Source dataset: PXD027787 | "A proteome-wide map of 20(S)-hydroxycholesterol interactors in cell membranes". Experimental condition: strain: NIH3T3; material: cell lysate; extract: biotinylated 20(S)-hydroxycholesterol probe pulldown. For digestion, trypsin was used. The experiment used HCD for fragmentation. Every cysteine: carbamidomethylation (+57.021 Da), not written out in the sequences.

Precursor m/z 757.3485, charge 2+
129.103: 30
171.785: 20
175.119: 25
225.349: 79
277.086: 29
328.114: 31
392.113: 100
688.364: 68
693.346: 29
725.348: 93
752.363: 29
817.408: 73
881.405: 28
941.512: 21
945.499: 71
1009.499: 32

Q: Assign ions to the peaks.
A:
mz,ion
175.119,y_1
752.363,y_6
881.405,y_7
1009.499,y_8
277.086,b_2
392.113,b_3
688.364,y_6-CH4SO
817.408,y_7-CH4SO
945.499,y_8-CH4SO
328.114,b_3-CH4SO
725.348,prec-CH4SO^2

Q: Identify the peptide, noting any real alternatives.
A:
1. M(+15.99)EDIKESIETM(+15.99)R	99%

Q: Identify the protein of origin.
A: Transmembrane emp24 domain-containing protein 1 (Tmed1, Q3V009), residues 151 to 162.

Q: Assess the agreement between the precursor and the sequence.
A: Compared with the calculated m/z (757.3473), the error amounts to +1.6 ppm.